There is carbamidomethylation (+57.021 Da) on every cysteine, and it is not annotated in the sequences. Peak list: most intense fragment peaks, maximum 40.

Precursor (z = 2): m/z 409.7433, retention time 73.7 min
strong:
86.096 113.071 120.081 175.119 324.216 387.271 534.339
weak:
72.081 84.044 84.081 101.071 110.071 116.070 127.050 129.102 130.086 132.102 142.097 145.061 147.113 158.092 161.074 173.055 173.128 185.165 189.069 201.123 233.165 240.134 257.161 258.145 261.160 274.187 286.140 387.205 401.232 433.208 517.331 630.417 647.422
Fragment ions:
* 147.113 = y1 +K
* 517.331 = y5
* 630.417 = y6 +I
* 189.069 = b2 +GM
* 129.102 = y1-H2O
* 130.086 = y1-NH3
* 161.074 = a2
* 401.232 = precursor-NH3^2
* 240.134 = int SLG-H2O
* 258.145 = int SLG
* 84.081 = immonium K-NH3
* 86.096 = immonium L/I
Putative peptide: GMISLGLK
Certainty: 45%

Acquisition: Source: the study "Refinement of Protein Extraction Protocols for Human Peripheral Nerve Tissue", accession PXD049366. The sample analysed here came from Homo sapiens. Conditions of this sample: material: sural nerve tissue, fresh frozen; extract: RIPA buffer then 8 M urea, Bullet Blender; dose: 4700 µg tissue. Peptides were produced with trypsin as the protease. The measurements used Orbitrap Eclipse as the mass spectrometer and HCD for fragmentation.